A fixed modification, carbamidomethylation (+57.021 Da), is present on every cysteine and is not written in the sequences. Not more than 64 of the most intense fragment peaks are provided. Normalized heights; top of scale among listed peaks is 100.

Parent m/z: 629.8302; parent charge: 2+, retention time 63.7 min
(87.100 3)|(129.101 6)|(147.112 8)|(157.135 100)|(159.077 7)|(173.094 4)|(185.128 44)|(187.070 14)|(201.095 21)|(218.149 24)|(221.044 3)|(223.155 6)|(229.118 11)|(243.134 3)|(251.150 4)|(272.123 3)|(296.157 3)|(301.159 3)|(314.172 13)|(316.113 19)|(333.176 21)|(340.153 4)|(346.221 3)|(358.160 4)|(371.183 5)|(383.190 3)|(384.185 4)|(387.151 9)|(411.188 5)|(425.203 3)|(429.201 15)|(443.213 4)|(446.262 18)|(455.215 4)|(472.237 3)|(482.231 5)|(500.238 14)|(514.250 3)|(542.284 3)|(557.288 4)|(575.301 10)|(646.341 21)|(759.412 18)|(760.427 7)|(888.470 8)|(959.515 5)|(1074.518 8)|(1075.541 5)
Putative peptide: ALDAELAEIDAK, almost certain
Modifications: none
Chemical formula: C54H91N13O21
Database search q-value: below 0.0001
Precursor neutral mass: 1257.646 Da
Stretches of unproven order: A1-L2
Fragment assignments:
y_1-H2O 129.101
y_1 147.112
a_2 157.135
internal DA-CO 159.077
b_2 185.128
internal DA 187.070
y_2 218.149
internal LD 229.118
internal EL 243.134
internal AEL 314.172
internal DAE 316.113
y_3 333.176
internal EID-H2O 340.153
internal EID 358.160
internal ELAE 443.213
y_4 446.262
a_5 472.237
b_5-H2O 482.231
b_5 500.238
y_5-H2O 557.288
y_5 575.301
y_6 646.341
y_7 759.412
y_8 888.470
y_9 959.515
y_10 1074.518

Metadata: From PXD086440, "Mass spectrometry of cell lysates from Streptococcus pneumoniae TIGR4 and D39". Organisms in this study: Streptococcus pneumoniae TIGR4 and Streptococcus pneumoniae D39. Enzyme used for proteolysis: trypsin. Acquisition instrument: Q Exactive HF.